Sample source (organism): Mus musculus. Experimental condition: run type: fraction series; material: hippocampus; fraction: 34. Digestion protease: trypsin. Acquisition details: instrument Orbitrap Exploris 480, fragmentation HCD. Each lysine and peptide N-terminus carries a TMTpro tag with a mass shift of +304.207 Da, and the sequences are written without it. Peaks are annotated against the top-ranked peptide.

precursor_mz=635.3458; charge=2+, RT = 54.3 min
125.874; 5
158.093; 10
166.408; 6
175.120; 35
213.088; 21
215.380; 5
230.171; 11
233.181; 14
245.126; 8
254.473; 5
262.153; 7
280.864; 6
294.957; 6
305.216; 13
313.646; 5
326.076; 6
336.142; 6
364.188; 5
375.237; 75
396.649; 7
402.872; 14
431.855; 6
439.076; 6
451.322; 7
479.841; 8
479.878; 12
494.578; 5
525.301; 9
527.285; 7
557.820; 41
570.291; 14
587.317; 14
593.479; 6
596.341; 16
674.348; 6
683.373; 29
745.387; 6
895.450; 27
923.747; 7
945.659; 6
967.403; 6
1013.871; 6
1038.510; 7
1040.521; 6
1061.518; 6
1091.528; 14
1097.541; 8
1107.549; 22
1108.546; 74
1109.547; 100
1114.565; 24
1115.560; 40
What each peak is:
y3 375.237
y1 175.120
b4 683.373
b6 895.450
b3 596.341
y5-NH3 570.291
y5 587.317
cleaved tag 305.216
y1-NH3 158.093
b2 525.301
y2-NH3 245.126
y2 262.153
y6 674.348
y7 745.387
y7-H2O^2+ 364.188
Top candidate: GYASPDLSR, 99%
Molecular formula: C49[13C]7H89N13[15N]2O18; Precursor mass error: +6.7 ppm; Share of listed intensity explained: 34%; Protein: RAF proto-oncogene serine/threonine-protein kinase (Raf1, Q99N57); Organism: Mus musculus; Stretches of unproven order: G1-Y2, P5-D6